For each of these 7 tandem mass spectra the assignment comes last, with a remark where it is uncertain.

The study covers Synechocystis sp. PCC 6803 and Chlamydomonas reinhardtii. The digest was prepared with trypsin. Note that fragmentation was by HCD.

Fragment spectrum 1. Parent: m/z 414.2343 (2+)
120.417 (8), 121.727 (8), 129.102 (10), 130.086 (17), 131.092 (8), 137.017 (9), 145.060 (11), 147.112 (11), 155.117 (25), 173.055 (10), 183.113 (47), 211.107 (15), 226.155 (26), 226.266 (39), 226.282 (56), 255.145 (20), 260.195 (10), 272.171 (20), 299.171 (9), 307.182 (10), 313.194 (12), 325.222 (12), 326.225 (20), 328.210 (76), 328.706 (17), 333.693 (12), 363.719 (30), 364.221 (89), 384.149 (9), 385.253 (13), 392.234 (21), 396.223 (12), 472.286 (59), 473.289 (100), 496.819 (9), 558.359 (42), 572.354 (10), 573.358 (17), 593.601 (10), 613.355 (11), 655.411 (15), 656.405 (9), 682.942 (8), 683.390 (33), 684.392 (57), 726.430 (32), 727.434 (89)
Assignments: y1 at 147.112, y2 at 260.195, y5 at 558.359, y6 at 655.411, y6^2+ at 328.210, b2 at 173.055, y1-18 at 129.102, y1-17 at 130.086, a2 at 145.060
Candidates, best first:
  DGPAQVIK: 55%
  anything else: 45%

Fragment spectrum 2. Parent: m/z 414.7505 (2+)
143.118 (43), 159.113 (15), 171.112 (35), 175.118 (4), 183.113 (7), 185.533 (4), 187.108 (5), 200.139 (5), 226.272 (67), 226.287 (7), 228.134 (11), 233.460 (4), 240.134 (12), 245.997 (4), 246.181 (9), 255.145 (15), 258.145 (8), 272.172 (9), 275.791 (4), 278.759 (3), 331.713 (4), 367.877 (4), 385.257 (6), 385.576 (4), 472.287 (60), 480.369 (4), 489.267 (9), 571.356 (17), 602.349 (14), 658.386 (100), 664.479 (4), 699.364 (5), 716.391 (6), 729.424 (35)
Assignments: y1 at 175.118, y2 at 272.172, y5 at 571.356, y6 at 658.386, b2 at 171.112, b3 at 258.145, y2-17 at 255.145, b3-18 at 240.134, a2 at 143.118, int(SV-28) at 159.113, int(SV) at 187.108
Candidates, best first:
  IGSLSVPR: 40%
  anything else: 60%

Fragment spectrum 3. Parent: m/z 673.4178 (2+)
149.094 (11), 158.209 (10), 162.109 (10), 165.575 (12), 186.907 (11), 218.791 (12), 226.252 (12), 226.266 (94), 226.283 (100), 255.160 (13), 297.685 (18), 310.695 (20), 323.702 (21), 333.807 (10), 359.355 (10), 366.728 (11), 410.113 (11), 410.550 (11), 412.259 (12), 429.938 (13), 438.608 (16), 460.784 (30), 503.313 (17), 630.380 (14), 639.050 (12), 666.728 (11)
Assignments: -
Candidates, best first: unidentified

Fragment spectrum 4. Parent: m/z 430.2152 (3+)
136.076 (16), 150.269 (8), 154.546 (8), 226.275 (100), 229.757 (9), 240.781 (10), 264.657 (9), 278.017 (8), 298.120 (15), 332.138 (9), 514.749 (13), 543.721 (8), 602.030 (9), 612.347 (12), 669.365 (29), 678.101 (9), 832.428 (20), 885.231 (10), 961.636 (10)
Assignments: -
Candidates, best first: not identified

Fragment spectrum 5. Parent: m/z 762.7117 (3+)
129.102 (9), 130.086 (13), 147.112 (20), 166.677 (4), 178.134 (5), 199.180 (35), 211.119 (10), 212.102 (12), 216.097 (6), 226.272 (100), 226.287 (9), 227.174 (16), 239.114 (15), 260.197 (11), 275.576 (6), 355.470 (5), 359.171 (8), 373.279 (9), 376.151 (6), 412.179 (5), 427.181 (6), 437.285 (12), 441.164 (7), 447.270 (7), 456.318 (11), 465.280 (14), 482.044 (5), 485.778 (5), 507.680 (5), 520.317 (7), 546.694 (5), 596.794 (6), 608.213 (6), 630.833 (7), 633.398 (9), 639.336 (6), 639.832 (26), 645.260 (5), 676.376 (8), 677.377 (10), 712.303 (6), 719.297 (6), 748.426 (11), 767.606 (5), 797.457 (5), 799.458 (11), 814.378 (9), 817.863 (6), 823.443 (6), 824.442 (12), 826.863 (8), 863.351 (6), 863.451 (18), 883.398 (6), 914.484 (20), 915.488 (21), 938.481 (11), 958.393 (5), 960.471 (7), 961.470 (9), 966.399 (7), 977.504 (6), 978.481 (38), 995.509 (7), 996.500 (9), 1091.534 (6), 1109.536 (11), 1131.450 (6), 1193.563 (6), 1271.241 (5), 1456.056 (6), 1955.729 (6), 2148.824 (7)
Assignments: -
Candidates, best first: no confident match

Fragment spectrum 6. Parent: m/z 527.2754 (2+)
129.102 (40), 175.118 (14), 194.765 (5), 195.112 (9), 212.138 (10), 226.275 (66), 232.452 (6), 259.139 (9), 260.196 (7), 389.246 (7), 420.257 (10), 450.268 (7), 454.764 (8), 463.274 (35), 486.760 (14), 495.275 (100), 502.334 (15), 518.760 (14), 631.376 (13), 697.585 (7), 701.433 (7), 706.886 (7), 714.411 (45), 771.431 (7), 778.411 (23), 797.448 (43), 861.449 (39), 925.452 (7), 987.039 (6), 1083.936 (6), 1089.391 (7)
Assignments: y1 at 175.118, y3 at 389.246, y4 at 502.334, y5 at 631.376, y6 at 778.411, y7 at 925.452, y2-17 at 259.139, y6-64 at 714.411, y7-64 at 861.449, b2-64 at 212.138, precursor-64^2+ at 495.275, precursor-17^2+ at 518.760
Candidates, best first:
  KM[+15.9949]M[+15.9949]EIITR: 99%
Formula: C43H80N12O14S2 | Calculated mass: 1052.5358 Da | Protein: Small ribosomal subunit protein eS1 (CHLREDRAFT_168484, A8HS48)

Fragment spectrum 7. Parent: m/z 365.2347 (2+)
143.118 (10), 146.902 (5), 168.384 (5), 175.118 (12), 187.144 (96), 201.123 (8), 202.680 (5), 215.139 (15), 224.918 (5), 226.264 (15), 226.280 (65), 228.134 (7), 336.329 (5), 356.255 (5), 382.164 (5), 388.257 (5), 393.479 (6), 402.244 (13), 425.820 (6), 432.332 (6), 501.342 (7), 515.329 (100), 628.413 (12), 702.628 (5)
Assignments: y1 at 175.118, y4 at 402.244, y5 at 515.329, y6 at 628.413, b2 at 215.139, a2 at 187.144, int(GAV) at 228.134
Candidates, best first:
  TLLGAVR: 75%
  anything else: 25%